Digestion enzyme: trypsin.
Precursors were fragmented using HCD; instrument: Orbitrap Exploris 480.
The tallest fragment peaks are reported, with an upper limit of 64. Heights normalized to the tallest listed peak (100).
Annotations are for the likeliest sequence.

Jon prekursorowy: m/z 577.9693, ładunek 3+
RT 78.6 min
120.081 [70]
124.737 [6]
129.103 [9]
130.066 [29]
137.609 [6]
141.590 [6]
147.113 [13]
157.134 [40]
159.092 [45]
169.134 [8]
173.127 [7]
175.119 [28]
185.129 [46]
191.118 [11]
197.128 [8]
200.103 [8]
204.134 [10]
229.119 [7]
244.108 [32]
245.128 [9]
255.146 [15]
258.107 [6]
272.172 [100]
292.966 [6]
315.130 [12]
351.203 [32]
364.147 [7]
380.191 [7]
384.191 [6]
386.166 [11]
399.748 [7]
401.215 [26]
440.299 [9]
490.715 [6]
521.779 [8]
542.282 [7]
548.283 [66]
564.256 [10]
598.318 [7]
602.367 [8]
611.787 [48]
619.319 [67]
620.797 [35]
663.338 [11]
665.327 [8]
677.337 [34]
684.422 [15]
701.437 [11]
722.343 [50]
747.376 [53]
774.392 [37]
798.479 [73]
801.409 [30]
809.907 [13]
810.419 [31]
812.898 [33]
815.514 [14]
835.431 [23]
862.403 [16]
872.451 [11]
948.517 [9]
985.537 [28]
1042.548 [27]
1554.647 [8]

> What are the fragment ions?
m/z 175.119: y1
m/z 272.172: y2
m/z 401.215: y3
m/z 548.283: y4
m/z 619.319: y5
m/z 747.376: y7
m/z 862.403: y8
m/z 774.392: y13 2+
m/z 809.907: y14 2+
m/z 185.129: b2
m/z 440.299: b4
m/z 684.422: b6
m/z 985.537: b8
m/z 1042.548: b9
m/z 521.779: b9 2+
m/z 255.146: y2-NH3
m/z 384.191: y3-NH3
m/z 801.409: y14-NH3 2+
m/z 157.134: a2
m/z 200.103: GAA internal
m/z 245.128: PF internal
m/z 315.130: N[Deamidated]GAA internal
m/z 120.081: Imm-F
m/z 159.092: Imm-W

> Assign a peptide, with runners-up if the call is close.
LAVRPFWN[Deamidated]GAAFEPR
Reliability: secure, 99%
Not ruled out: none close